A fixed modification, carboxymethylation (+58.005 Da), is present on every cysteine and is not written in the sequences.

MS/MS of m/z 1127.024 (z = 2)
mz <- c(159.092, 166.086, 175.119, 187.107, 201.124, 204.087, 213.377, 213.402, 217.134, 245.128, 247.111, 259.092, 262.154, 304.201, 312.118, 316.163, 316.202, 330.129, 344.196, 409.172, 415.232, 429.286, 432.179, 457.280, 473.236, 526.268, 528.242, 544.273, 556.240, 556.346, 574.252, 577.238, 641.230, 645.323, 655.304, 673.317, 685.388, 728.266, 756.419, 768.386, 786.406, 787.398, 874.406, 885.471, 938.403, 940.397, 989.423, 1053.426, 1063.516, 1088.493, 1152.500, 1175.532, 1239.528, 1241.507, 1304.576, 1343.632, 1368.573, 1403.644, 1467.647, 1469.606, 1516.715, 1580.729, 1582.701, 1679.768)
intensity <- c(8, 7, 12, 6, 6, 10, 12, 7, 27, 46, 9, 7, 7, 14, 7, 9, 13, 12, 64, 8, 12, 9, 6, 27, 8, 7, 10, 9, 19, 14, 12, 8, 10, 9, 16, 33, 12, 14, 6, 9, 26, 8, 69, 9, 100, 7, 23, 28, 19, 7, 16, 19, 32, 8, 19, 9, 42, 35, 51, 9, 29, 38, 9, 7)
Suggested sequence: EEAPFVIVESVDPLSGTCM[Oxidation]R 99%
Calculated mass: 2252.0341 Da | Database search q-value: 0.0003 | Order not shown by the fragments: P4-F5, P13-L14, G16-M19
Fragment annotation: 938.40 y8, 874.41 y8-CH4SO, 344.20 internal PFV, 1467.65 y13, 245.13 internal PF, 1368.57 y12, 1580.73 y14, 1403.64 y13-CH4SO, 673.32 b6, 1239.53 y11, 1053.43 y9, 457.28 internal PFVI, 217.13 internal PF-CO, 786.41 b7, 1304.58 y12-CH4SO, 1175.53 y11-CH4SO, 556.24 b5-H2O, 1152.50 y10, 655.30 b6-H2O, 556.35 internal PFVIV, 728.27 y6, 685.39 internal PFVIVE, 415.23 internal APFV, 175.12 y1, 330.13 b3, 574.25 b5, 641.23 y5, 885.47 b8, 768.39 b7-H2O, 316.16 internal APF, 645.32 a6, 577.24 y5-CH4SO, 409.17 b4-H2O, 259.09 b2, 312.12 b3-H2O, 201.12 internal LS, 187.11 internal SV

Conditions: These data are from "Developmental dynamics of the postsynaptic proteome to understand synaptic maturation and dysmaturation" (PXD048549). Species listed for the study: Callithrix jacchus and Mus musculus. The sample: health: normal; time: adult; extract: postsynaptic density fraction. The protease here was trypsin. The fragmentation method was HCD, and the measurements were made on Q Exactive HF-X.